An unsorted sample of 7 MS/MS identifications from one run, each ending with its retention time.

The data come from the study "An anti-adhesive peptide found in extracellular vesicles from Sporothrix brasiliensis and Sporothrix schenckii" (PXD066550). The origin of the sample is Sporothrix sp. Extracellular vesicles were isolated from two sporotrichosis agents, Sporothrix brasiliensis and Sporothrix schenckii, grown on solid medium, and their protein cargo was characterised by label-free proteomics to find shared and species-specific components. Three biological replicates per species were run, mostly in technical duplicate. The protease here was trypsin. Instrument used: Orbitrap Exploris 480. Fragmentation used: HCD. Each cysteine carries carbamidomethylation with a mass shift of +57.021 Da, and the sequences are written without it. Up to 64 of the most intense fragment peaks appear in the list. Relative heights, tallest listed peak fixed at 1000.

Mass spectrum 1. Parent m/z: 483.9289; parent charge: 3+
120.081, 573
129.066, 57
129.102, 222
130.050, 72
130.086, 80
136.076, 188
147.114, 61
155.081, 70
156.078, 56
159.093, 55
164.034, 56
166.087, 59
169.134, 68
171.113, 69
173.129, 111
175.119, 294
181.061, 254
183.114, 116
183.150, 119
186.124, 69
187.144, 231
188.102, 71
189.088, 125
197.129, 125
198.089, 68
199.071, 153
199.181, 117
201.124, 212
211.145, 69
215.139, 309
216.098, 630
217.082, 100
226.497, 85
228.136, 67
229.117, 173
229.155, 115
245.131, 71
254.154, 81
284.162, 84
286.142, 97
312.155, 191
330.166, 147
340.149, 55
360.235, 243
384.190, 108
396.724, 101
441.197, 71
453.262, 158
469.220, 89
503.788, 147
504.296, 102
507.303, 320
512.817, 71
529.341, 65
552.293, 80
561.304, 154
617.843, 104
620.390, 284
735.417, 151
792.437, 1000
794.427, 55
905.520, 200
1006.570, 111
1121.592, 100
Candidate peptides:
* SQLDTLGDLFGKR (near certain, 99%)
Fragment ions: y7 (792.437), b2 (216.098), immonium F (120.081), y4 (507.303), int(TL) (215.139), y1 (175.119), y5 (620.390), y3 (360.235), int(TL-CO) (187.144), int(LD-CO) (201.124), y8 (905.520), b3-NH3 (312.155), int(LD) (229.117), y8++ (453.262), y10++ (561.304), b2-NH3 (199.071), y6 (735.417), int(LDT) (330.166), y9++ (503.788), int(DT-CO) (189.088), int(TL-H2O) (197.129), y9 (1006.570), y11++ (617.843), y7++ (396.724), y10 (1121.592), int(DT) (217.082), int(LGD) (286.142), y4++ (254.154), y10-H2O++ (552.293), a2 (188.102), int(LG) (171.113), int(GK) (186.124), b2-H2O (198.089)
Retention time: 81.8 min

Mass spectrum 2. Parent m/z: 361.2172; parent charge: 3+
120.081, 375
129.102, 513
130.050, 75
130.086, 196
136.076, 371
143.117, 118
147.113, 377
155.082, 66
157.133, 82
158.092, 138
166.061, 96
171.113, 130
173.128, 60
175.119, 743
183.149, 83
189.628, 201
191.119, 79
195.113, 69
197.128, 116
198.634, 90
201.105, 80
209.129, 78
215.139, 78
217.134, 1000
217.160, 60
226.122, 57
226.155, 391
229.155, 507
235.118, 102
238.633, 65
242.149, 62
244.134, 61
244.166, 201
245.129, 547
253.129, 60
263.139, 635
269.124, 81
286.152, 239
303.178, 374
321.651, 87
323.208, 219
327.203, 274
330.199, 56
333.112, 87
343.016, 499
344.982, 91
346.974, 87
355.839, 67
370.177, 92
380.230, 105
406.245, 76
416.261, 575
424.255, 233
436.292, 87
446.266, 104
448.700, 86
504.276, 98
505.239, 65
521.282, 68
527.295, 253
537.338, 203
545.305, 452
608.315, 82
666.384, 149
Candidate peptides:
* KPTPLELQR (near certain, 99%)
Fragment ions: y1 (175.119), y3 (416.261), y4 (545.305), b2 (226.155), y2 (303.178), b3 (327.203), y4-H2O (527.295), y2-NH3 (286.152), b4 (424.255), b5 (537.338), b6 (666.384), y1-NH3 (158.092), b2-NH3 (209.129), b4-H2O (406.245)
Retention time: 29.9 min

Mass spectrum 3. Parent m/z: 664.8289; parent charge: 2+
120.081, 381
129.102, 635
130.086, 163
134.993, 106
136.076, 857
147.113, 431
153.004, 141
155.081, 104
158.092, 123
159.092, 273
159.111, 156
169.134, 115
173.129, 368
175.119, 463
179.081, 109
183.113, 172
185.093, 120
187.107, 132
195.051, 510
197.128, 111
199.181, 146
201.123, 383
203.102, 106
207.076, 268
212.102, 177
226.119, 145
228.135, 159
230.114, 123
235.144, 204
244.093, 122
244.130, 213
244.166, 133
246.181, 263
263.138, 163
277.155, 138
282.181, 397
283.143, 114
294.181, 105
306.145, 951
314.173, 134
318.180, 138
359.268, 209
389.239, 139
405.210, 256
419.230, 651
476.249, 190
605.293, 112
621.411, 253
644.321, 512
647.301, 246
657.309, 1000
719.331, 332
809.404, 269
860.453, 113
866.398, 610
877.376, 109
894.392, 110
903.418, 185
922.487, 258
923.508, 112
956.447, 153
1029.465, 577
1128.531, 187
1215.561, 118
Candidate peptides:
* LSVYFNEASGNK (near certain, 99%)
Fragment ions: immonium Y (136.076), y1-H2O (129.102), y8 (866.398), y9 (1029.465), y1 (147.113), b3-H2O (282.181), b2 (201.123), immonium F (120.081), a2 (173.129), y7 (719.331), y4 (405.210), y2-NH3 (244.130), y5 (476.249), y10 (1128.531), b2-H2O (183.113), y1-NH3 (130.086), y3 (318.180), y11 (1215.561), y6 (605.293)
Retention time: 53.2 min

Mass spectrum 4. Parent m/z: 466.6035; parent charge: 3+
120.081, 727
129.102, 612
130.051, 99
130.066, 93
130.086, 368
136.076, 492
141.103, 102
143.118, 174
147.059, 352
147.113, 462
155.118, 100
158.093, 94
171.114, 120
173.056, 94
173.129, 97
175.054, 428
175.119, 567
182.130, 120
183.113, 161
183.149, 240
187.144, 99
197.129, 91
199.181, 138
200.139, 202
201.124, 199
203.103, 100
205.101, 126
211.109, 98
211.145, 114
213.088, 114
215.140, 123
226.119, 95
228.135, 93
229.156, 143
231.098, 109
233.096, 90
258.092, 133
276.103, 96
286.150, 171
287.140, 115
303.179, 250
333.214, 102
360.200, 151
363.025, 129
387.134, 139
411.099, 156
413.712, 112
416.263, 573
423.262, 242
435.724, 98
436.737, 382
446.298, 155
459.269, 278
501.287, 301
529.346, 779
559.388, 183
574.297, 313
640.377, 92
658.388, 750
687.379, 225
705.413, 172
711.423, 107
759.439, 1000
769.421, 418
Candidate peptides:
* KAAVMPLLDVGQR (near certain, 99%)
Fragment ions: y1 (175.119), y5 (574.297), b5 (501.287), y4 (459.269), y2 (303.179), y6 (687.379), b2 (200.139), y2-NH3 (286.150), b2-NH3 (183.113), y3 (360.200), b2-H2O (182.130), b7 (711.423), y1-NH3 (158.093)
Retention time: 63.8 min

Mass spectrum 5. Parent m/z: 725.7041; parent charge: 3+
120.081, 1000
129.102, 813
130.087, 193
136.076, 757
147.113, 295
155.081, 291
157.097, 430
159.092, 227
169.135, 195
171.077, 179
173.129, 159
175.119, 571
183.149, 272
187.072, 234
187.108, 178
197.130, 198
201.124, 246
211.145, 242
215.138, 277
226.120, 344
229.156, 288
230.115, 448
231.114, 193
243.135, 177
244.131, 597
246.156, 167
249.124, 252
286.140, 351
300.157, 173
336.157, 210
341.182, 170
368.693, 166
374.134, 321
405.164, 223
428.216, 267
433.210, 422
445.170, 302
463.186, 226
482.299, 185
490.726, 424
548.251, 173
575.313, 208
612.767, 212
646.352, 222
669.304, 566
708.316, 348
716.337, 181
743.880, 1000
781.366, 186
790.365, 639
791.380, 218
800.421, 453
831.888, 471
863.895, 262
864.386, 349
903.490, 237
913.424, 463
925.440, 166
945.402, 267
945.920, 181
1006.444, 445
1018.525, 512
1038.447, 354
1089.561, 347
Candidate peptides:
* EFDAILPGDKADSGLATVEAR (near certain, 99%)
Fragment ions: immonium F (120.081), y15++ (743.880), y1 (175.119), y10 (1018.525), y16++ (800.421), y11 (1089.561), b3-H2O (374.134), b4-H2O (445.170), a2 (249.124), y9 (903.490), b4 (463.186), y6 (646.352), y5 (575.313), int(DAI) (300.157), y2 (246.156)
Retention time: 74.1 min

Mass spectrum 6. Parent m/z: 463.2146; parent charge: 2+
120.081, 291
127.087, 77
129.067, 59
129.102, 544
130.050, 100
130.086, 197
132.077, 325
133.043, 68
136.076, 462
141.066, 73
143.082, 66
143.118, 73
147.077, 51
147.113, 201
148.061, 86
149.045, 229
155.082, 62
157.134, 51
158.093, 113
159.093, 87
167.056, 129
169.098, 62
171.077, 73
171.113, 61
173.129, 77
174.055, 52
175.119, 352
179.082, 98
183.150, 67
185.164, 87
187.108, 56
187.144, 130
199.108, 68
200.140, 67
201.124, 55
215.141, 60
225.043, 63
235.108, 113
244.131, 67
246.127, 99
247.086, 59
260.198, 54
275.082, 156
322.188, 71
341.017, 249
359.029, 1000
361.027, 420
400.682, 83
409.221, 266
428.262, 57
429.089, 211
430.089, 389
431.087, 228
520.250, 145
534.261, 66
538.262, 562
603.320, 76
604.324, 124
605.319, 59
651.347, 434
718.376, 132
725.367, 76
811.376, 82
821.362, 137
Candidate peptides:
* NCLESFR (near certain, 99%)
Fragment ions: y4 (538.262), y5 (651.347), y1 (175.119), immonium F (120.081), y3 (409.221), b2 (275.082), y4-H2O (520.250), y1-NH3 (158.093), y6 (811.376), y2 (322.188), immonium C(cam) (133.043), a2 (247.086)
Retention time: 38.1 min

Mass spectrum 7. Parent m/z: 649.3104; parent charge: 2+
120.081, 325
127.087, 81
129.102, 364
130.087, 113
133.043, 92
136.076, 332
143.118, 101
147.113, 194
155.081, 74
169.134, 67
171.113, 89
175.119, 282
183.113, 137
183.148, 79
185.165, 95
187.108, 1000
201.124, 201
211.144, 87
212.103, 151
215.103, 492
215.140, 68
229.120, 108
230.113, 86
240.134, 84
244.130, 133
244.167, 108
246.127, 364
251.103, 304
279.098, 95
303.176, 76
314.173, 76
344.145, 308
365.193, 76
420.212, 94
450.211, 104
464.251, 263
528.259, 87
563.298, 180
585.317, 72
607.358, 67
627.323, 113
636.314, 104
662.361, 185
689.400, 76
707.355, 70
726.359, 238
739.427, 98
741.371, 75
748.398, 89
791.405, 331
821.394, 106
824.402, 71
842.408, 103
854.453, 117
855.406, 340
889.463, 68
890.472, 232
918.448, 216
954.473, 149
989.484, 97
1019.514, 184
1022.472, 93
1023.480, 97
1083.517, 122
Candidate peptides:
* DVEVEYLM(+15.99)QR (near certain, 99%)
Fragment ions: a2 (187.108), b2 (215.103), y6 (855.406), immonium Y (136.076), y6-CH4SO (791.405), b3 (344.145), y1 (175.119), y5 (726.359), y7-CH4SO (890.472), y5-CH4SO (662.361), y8-CH4SO (1019.514), y4 (563.298), y7 (954.473), y8 (1083.517), y3 (450.211), y2 (303.176)
Retention time: 54.6 min